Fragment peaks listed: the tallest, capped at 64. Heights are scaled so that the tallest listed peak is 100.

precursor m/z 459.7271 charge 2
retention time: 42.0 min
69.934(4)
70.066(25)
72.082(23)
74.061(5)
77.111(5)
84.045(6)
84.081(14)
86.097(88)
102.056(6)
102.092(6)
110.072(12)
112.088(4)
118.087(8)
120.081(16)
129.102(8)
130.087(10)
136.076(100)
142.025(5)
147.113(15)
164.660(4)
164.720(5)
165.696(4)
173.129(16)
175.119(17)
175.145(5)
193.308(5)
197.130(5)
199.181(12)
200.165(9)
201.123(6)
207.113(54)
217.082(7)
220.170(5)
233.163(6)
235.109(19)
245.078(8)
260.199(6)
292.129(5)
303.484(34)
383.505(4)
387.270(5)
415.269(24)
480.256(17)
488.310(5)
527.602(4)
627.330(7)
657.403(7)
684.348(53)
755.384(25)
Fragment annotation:
immonium T	74.061
immonium R-NH3	112.088
immonium F	120.081
immonium Y	136.076
y1	175.119
a2	207.113
b2	235.109
b3	292.129
y4	480.256
y5	627.330
y6	684.348
y7	755.384
Sequence: YAGFGFTR
Posterior probability: 0.99
Formula: C44H59N11O11 | Precursor mass error: +0.1 ppm | Matched intensity: 44% | Cleavages seen: 5 of 7 | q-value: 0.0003 | From protein: ADP-ribosylation factor GTPase-activating protein 1 (ArfGAP1, O18358) | Protein's organism: Drosophila melanogaster | Order not shown by the fragments: G5-T7

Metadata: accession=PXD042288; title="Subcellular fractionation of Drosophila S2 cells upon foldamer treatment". The sample material stems from Drosophila melanogaster. Sample details: material: cultured cells; medium: Schneider's Drosophila medium; time: 48 h. Enzyme used for proteolysis: trypsin. Mass spectrometer Q Exactive HF, fragmentation HCD.